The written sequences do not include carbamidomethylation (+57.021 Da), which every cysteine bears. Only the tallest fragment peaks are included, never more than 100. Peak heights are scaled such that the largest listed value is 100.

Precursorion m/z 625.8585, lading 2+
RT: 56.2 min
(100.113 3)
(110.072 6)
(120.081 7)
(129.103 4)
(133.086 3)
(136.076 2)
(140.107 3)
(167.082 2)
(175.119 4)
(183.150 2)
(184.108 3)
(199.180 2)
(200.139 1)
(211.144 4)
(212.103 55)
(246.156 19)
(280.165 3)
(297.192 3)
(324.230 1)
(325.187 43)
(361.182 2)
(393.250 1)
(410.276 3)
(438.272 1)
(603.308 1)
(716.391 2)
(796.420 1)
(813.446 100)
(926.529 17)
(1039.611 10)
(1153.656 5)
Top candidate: PNIIPIIEDAR (99%)
Molecular formula: C56H95N15O17; Calculated monoisotopic mass: 1249.7030 Da; Explained intensity: 88%; Bond coverage: 9 of 10; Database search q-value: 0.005; Observed mass: 1249.702 Da
Marked peaks:
y1: 175.12
y2: 246.16
y3: 361.18
y5: 603.31
y6: 716.39
y7: 813.45
y8: 926.53
y9: 1039.61
y10: 1153.66
b2: 212.10
b3: 325.19
b4: 438.27
y7-NH3: 796.42
a2: 184.11
a3: 297.19
a4: 410.28
int(IP-CO): 183.15
int(IP): 211.14
int(IIP): 324.23

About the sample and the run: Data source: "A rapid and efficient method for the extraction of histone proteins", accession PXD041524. Source organism: Saccharomyces cerevisiae. Proteins were digested with trypsin. Spectrometer: Q Exactive HF.